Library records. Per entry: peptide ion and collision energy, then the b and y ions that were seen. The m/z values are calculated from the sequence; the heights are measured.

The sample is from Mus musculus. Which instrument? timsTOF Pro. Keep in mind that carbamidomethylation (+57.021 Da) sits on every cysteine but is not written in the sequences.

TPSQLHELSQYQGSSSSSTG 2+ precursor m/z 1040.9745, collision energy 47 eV
669.269: 999 y8
793.384: 972 b7
664.341: 906 b6
612.247: 773 y7
797.327: 719 y9
525.215: 679 y6
960.391: 533 y10
906.468: 506 b8
993.500: 413 b9

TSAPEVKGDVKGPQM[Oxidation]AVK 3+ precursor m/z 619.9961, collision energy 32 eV
799.932: 999 y15++
885.431: 913 b9
878.967: 780 y17++
835.451: 687 y16++
487.279: 617 y9++
751.406: 593 y14++
573.303: 523 y11++
689.365: 523 y6
345.186: 492 y6++
585.288: 468 b6
686.884: 460 y13++
806.904: 429 b16++
637.350: 351 y12++
874.482: 343 y8
746.387: 320 y7
984.500: 250 b10

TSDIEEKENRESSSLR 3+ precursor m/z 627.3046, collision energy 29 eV
539.268: 999 y9++
846.413: 945 y14++
889.929: 674 y15++
546.241: 581 b5
667.837: 581 y11++
474.746: 527 y8++
304.114: 519 b3
603.315: 465 y10++
675.283: 441 b6
549.299: 418 y5
462.267: 395 y4
788.900: 395 y13++
932.421: 395 b8
417.198: 380 b4
732.358: 372 y12++
853.397: 302 b15++
678.342: 77 y6

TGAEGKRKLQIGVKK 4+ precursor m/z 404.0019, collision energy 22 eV
627.922: 999 y11++
692.443: 899 y12++
599.411: 809 y10++
393.266: 749 y7++
756.473: 749 y14++
544.382: 719 y5
431.298: 699 y4
374.276: 619 y3
620.362: 559 b12++
535.309: 529 b10++
941.553: 440 b9
785.524: 400 y7
669.896: 390 b13++
471.280: 270 b9++
672.440: 260 y6

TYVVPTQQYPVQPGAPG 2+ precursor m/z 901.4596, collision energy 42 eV
526.262: 999 y6
398.203: 960 y5
917.473: 666 b8
364.187: 640 b3
463.255: 640 b4
1080.536: 577 b9
722.383: 538 y8
789.414: 435 b7
301.151: 410 y4
560.308: 371 b5

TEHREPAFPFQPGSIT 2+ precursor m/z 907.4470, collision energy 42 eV
474.256: 999 y5
846.436: 500 y8
821.390: 469 b7
968.458: 419 b8
602.314: 339 y6
653.300: 314 b5
320.182: 271 y3
993.504: 259 y9
368.156: 247 b3
1065.511: 222 b9
1064.541: 185 y10

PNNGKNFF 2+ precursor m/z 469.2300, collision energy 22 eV
840.400: 999 y7
612.314: 810 y5
726.357: 471 y6
383.167: 419 b4
772.374: 408 b7
326.146: 356 b3
313.155: 299 y2
511.262: 287 b5
625.305: 247 b6
555.293: 138 y4